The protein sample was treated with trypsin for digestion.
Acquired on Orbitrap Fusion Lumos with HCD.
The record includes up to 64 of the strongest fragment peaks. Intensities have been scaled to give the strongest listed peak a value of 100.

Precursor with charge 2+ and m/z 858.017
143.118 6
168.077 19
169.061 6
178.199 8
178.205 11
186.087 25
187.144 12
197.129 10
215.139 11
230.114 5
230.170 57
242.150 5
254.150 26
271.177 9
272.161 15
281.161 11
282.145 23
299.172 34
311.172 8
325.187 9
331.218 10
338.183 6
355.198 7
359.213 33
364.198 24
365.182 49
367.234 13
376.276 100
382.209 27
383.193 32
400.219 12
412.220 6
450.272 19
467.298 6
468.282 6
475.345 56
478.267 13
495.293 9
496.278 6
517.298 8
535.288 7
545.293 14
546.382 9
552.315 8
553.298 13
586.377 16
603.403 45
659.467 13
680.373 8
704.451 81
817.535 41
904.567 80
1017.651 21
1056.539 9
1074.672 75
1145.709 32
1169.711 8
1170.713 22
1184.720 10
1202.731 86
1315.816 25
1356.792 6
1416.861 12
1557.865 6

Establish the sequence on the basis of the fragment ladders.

Precursor neutral mass is 1714.019 Da (m/z 858.017, charge state 2+).

Beginning at water plus a proton (19.018), read the y ions from the C-terminus:
y1 376.276: +357.258 = K(+229.16)
y2 475.345: +99.069 = V
y3 603.403: +128.058 = Q
y4 704.451: +101.048 = T
y5 817.535: +113.084 = L/I
y6 904.567: +87.032 = S
y7 1017.651: +113.084 = L/I
y8 1074.672: +57.021 = G
y9 1145.709: +71.037 = A
y10 1202.731: +57.022 = G
y11 1315.816: +113.085 = L/I
y12 1416.861: +101.045 = T
From the end of the y ladder to the whole peptide (MH+): 298.17 = a stretch of undetermined residues

b series, reading in from the N-terminus, initial value a proton (1.007):
b2 186.087: +185.080 = maybe A + N, or G + Q; order not shown
b3 299.172: +113.085 = L/I
b4 400.219: +101.047 = T

Together the steps give [gap 185.080]LTLGAGLSLTQVK(tmt), with each open stretch written as its mass. L = Leu or Ile.

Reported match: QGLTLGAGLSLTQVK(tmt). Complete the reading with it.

The gap of 185.080 is QG, calculated 185.080.
The peptide's calculated mass is 1714.019 Da.

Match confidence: 0.99
Peak identities: 168.077 [b2-H2O+] | 169.061 [b2-NH3+] | 186.087 [b2+] | 187.144 [internal-LT-CO] | 197.129 [internal-LT-H2O] | 215.139 [internal-LT] | 230.114 [internal-TQ] | 230.170 [intact tag] | 242.150 [internal-LGA] | 254.150 [internal-GLT-H2O] | 271.177 [a3+] | 272.161 [internal-GLT] | 281.161 [b3-H2O+] | 282.145 [b3-NH3+] | 299.172 [b3+] | 376.276 [y1+] | 382.209 [b4-H2O+] | 383.193 [b4-NH3+] | 400.219 [b4+] | 475.345 [y2+] | 495.293 [b5-H2O+] | 496.278 [b5-NH3+] | 552.315 [b6-H2O+] | 553.298 [b6-NH3+] | 586.377 [y3-NH3+] | 603.403 [y3+] | 680.373 [b8-H2O+] | 704.451 [y4+] | 817.535 [y5+] | 904.567 [y6+] | 1017.651 [y7+] | 1074.672 [y8+] | 1145.709 [y9+] | 1184.720 [y10-H2O+] | 1202.731 [y10+] | 1315.816 [y11+] | 1416.861 [y12+]